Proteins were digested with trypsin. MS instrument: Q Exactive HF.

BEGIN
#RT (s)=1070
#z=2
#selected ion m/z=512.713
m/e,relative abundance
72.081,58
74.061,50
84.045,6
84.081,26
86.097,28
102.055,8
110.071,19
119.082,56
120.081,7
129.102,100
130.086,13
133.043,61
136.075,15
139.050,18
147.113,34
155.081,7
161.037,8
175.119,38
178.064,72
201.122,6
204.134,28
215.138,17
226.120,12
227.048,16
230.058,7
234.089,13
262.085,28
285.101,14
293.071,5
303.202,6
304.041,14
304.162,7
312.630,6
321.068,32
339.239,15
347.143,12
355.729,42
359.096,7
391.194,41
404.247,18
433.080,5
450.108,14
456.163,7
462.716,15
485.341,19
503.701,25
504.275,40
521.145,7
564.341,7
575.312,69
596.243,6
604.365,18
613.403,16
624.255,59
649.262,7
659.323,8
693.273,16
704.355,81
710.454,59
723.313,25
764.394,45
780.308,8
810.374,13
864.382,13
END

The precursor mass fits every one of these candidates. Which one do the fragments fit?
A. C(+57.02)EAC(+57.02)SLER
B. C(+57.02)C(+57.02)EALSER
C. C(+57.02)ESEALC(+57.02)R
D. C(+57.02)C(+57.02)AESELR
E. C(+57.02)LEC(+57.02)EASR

Best fit: B
The b and y ion matches total 5 for A, 10 for B, 2 for C, 6 for D and 2 for E.

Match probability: 0.99
Annotated peaks:
mz,ion
175.119,y1 +R
304.162,y2 +E
391.194,y3 +S
504.275,y4 +L
575.312,y5 +A
704.355,y6 +E
864.382,y7 +C(+57.02)
321.068,b2 +C(+57.02)C(+57.02)
450.108,b3 +E
521.145,b4 +A
133.043,a1
293.071,a2
503.701,parent-H2O^2
84.045,imm(E-H2O)
86.097,imm(L/I)
102.055,imm(E)
Probable co-eluting peptide: M(+15.99)HGGGPAVTPGAPLKK (3+), giving y1 147.113, b2 285.101, b5 456.163, y4 485.341, y6 613.403, b7 624.255, y7 710.454